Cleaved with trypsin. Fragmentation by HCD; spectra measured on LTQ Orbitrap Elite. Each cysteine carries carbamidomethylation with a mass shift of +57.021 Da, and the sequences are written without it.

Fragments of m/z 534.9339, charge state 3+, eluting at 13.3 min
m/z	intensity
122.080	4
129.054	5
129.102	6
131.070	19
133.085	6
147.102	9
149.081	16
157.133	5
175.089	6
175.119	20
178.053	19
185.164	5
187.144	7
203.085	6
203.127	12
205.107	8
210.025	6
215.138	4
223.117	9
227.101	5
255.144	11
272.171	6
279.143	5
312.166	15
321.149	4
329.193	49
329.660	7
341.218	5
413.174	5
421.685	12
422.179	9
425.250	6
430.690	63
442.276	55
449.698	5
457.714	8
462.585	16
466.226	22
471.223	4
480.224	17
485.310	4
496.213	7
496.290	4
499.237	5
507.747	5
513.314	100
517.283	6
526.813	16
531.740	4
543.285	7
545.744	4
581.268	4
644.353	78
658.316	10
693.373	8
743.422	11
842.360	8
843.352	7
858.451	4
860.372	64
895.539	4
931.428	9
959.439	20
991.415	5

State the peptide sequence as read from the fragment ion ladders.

At charge 3+, a precursor m/z of 534.9339 gives a neutral mass of 1601.780 Da.

y ions: C-terminus first, starting mass water plus a proton (19.018):
y1 175.119: +156.101 = R
y2 272.171: +97.052 = P
y3 329.193: +57.022 = G
y4 442.276: +113.083 = L/I
y5 513.314: +71.038 = A
y6 644.353: +131.039 = M
y7 743.422: +99.069 = V
y8 858.451: +115.029 = D
Delta (MH+ - last y): 744.34 = a gap, not read here

Beginning at a proton (1.007), read the b ions from the N-terminus:
b(n) 543.285: +542.278 = a gap, not read here
b(n) 658.316: +115.031 = D
b(n) 860.372: +202.056 = a gap (could be D + S, in either order)
b(n) 959.439: +99.067 = V

Across the two ladders, b 658.316 to the complement of y 858.451: 87.03 = S

What the steps support is [gap 542.278]DSDVMALGPR; they leave the rest open. Each L may be isoleucine.

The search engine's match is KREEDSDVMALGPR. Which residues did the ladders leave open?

The gap of 542.278 is KREE, calculated 542.281.
The peptide's calculated mass is 1601.783 Da.

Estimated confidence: confident
Fragment ions: 175.119 = y1 +R; 272.171 = y2 +P; 329.193 = y3 +G; 442.276 = y4 +L; 513.314 = y5 +A; 644.353 = y6 +M; 743.422 = y7 +V; 858.451 = y8 +D; 543.285 = b4; 658.316 = b5 +D; 329.660 = b5^2+; 860.372 = b7 +SD; 430.690 = b7^2+; 959.439 = b8 +V; 480.224 = b8^2+; 545.744 = b9^2+ +M; 581.268 = b10^2+ +A; 255.144 = y2-NH3; 312.166 = y3-NH3; 425.250 = y4-NH3; 496.290 = y5-NH3; 321.149 = b5-NH3^2+; 842.360 = b7-H2O; 843.352 = b7-NH3; 421.685 = b7-H2O^2+; 422.179 = b7-NH3^2+; 471.223 = b8-H2O^2+; 175.089 = internal MA-CO; 203.085 = internal MA